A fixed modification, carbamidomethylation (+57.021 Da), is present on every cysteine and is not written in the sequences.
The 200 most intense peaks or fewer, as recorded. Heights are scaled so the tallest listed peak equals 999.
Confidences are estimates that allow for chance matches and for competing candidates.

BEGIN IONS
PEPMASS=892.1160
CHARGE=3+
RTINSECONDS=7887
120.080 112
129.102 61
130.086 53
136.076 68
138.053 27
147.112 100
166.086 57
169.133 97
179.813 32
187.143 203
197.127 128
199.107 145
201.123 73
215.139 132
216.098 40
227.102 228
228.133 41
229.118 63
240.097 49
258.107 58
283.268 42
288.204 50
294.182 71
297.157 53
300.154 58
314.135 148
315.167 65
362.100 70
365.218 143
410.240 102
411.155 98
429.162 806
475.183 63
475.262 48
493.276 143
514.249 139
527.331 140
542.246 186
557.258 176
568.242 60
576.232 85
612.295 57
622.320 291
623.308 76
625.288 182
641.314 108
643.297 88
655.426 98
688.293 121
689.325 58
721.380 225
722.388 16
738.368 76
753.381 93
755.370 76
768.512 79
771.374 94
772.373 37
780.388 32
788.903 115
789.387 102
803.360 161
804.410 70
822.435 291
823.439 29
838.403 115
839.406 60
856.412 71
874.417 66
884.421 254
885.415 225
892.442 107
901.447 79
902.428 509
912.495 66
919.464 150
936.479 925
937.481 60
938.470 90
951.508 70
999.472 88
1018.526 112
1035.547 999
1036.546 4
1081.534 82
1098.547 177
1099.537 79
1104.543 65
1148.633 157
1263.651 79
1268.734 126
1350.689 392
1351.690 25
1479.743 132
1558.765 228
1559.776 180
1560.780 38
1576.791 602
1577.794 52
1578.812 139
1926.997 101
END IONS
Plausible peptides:
* TLMN(+0.98)DLNVPVPESDIVNTVEQAFK - 95%
Mods: deamidation on N4 | Elemental formula: C117H188N28O41S | Monoisotopic mass: 2673.3207 Da | Precursor error: +2.0 ppm | Explained intensity: 72% | Cleavages seen: 20 of 23 | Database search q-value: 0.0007 | Order not fixed by the main ion series: T1-L2, M3-D5
Fragment matches:
y1+: 147.112
y2+: 294.182
y3+: 365.218
y4+: 493.276
y5+: 622.320
y6+: 721.380
y7+: 822.435
y8+: 936.479
y9+: 1035.547
y10+: 1148.633
y11+: 1263.651
y12+: 1350.689
y13+: 1479.743
y14+: 1576.791
y14++: 788.903
b2+: 215.139
b5+: 576.232
b6+: 689.325
b7+: 803.360
b8+: 902.428
b9+: 999.472
b10+: 1098.547
y1-H2O+: 129.102
y1-NH3+: 130.086
y8-NH3+: 919.464
y9-NH3+: 1018.526
y14-H2O+: 1558.765
y14-NH3++: 780.388
b2-H2O+: 197.127
b8-H2O+: 884.421
b10-NH3+: 1081.534
a2+: 187.143
internal-PE-CO: 199.107
internal-TV: 201.123
internal-NT: 216.098
internal-PE: 227.102
internal-LN: 228.133
internal-DL: 229.118
internal-EQ-H2O: 240.097
internal-EQ: 258.107
internal-VNT-H2O: 297.157
internal-PES: 314.135
internal-VNT: 315.167
internal-MN(+0.98)D: 362.100
internal-NVPV: 410.240
internal-PESD: 429.162
internal-LMN(+0.98)D: 475.183
internal-PESDI: 542.246
internal-PESDIV: 641.314
imm(F): 120.080
y6+ iso1: 722.388
y7+ iso1: 823.439
y8+ iso1: 937.481
y9+ iso1: 1036.546
y12+ iso1: 1351.690
y14-H2O+ iso1: 1559.776
y14-H2O+ iso2: 1560.780
y14+ iso1: 1577.794

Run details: The sample was prepared from Staphylococcus aureus. The protease here was trypsin. These spectra were measured on Orbitrap Fusion Lumos.